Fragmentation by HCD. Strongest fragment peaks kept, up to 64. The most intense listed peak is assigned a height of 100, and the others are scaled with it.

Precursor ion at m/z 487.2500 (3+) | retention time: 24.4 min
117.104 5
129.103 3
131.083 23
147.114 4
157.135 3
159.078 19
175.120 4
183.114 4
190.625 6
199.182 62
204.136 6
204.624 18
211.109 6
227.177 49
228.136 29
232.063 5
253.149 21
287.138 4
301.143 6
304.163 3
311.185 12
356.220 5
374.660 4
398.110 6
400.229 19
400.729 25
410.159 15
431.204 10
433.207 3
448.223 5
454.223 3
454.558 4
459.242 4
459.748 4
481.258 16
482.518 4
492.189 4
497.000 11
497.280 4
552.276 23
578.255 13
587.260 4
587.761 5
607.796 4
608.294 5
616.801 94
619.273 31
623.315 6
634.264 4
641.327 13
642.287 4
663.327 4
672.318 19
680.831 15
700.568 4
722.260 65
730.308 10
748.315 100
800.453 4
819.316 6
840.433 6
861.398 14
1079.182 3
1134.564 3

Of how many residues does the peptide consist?
Peptide length = 11 residues.

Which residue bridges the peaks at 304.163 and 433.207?
The difference is 129.044, which corresponds to glutamate (E), residue mass 129.043.

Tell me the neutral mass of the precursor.
With 1.00728 as the proton mass, (m/z − 1.00728) × 3 = 1458.728 Da.

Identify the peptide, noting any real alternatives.
VKERQAEWEQ[Deamidated]R
How sure: 98%
Other possibilities: none in contention

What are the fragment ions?
y1+ 175.120, y2-NH3+ 287.138, y4-H2O++ 301.143, y2+ 304.163, y5++ 374.660, y3+ 433.207, y10+++ 454.223, y10+++ iso1 454.558, y4+ 619.273, y10-NH3++ 672.318, y10++ 680.831, y5-H2O+ 730.308, y5+ 748.315